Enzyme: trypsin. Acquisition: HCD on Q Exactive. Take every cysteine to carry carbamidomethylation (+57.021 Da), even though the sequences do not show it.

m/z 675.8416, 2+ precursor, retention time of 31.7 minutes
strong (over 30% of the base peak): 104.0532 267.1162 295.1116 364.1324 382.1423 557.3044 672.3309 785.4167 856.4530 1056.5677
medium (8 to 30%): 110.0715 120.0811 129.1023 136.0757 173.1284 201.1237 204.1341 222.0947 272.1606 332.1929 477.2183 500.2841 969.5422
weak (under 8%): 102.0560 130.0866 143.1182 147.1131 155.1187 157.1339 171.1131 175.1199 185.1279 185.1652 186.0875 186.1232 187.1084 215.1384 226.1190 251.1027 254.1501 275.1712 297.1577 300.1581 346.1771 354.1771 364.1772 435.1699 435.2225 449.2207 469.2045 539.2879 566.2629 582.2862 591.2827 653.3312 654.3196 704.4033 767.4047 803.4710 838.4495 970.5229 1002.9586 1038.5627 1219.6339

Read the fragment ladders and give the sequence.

Precursor m/z 675.8416 at 2+ works out to 1349.669 Da neutral mass.

Reading from the C-terminal end, the y series starts at water plus a proton (19.018):
y1 147.1131: +128.0953 = K
y2 204.1341: +57.0210 = G
y3 275.1712: +71.0371 = A
y4 332.1929: +57.0217 = G
y6 500.2841: +168.0912 = a gap that fits A + P (order open)
y7 557.3044: +57.0203 = G
y8 672.3309: +115.0265 = D
y9 785.4167: +113.0858 = L/I
y10 856.4530: +71.0363 = A
y11 969.5422: +113.0892 = L/I
y12 1056.5677: +87.0255 = S
y13 1219.6339: +163.0662 = Y
From: last y ion; to: whole peptide (MH+); difference: 131.04 = M

The b ions, taken from the N-terminus, build up from a proton (1.007):
b2 295.1116: +294.1043 = a gap that fits F + M(+15.99), or M + Y (order open)
b3 382.1423: +87.0307 = S
b5 566.2629: +184.1206 = a gap that fits A + L/I (order open)

Result: MYSLALDG<168.0912>GAGK, incomplete where a mass is shown. Mass does not tell L from I, so L stands for either.

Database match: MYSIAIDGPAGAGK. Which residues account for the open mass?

PA accounts for the 168.0912 gap (calc. 168.090).
The whole peptide comes to 1349.665 Da, against 1349.669 measured.

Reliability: near certain, 99%
Fragment matches: 147.1131 [y1]; 204.1341 [y2]; 275.1712 [y3]; 332.1929 [y4]; 500.2841 [y6]; 557.3044 [y7]; 672.3309 [y8]; 785.4167 [y9]; 856.4530 [y10]; 969.5422 [y11]; 1056.5677 [y12]; 1219.6339 [y13]; 295.1116 [b2]; 382.1423 [b3]; 566.2629 [b5]; 129.1023 [y1-H2O]; 130.0866 [y1-NH3]; 186.1232 [y2-H2O]; 187.1084 [y2-NH3]; 654.3196 [y8-H2O]; 767.4047 [y9-H2O]; 838.4495 [y10-H2O]; 1038.5627 [y12-H2O]; 364.1324 [b3-H2O]; 477.2183 [b4-H2O]; 267.1162 [a2]; 157.1339 [int(IA-CO)]; 173.1284 [int(SI-CO)]; 185.1279 [int(IA)]; 186.0875 [int(GAG)]; 201.1237 [int(SI)]; 226.1190 [int(GPA)]; 251.1027 [int(YS)]; 254.1501 [int(SIA-H2O)]; 272.1606 [int(SIA)]; 297.1577 [int(PAGA)]; 300.1581 [int(AID)]; 354.1771 [int(PAGAG)]; 435.2225 [int(YSIA)]; 104.0532 [imm. M]; 136.0757 [imm. Y]